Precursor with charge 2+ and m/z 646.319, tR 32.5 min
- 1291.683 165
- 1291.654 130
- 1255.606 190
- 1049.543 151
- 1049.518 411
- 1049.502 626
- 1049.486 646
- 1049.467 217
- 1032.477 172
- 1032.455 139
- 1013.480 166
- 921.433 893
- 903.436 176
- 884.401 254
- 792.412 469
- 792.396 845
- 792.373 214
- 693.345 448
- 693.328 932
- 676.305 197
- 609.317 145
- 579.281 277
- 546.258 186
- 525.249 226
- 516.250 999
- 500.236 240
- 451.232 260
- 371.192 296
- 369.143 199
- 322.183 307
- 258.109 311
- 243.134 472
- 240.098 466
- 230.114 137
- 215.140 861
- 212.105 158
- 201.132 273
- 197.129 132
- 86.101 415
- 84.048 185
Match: LEQEVNQERF (99%)
Modified residues: none
Calculated mass: 1290.6204 Da
Bonds covered: 7 of 9
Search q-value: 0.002
Order not fixed by the main ion series: L1-E2, R9-F10
Peak identities: 322.183 (y_2); 451.232 (y_3); 579.281 (y_4); 693.328 (y_5); 792.396 (y_6); 921.433 (y_7); 1049.502 (y_8); 525.249 (y_8++); 243.134 (b_2); 371.192 (b_3); 500.236 (b_4); 676.305 (y_5-NH3); 903.436 (y_7-H2O); 1032.477 (y_8-NH3); 516.250 (y_8-H2O++); 215.140 (a_2); 230.114 (internal EQ-CO); 240.098 (internal EQ-H2O); 258.109 (internal EQ)

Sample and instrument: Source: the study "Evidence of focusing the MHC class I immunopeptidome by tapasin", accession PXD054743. Sample species: Homo sapiens. No protease step here; the peptides were measured undigested. Recorded on TripleTOF 5600.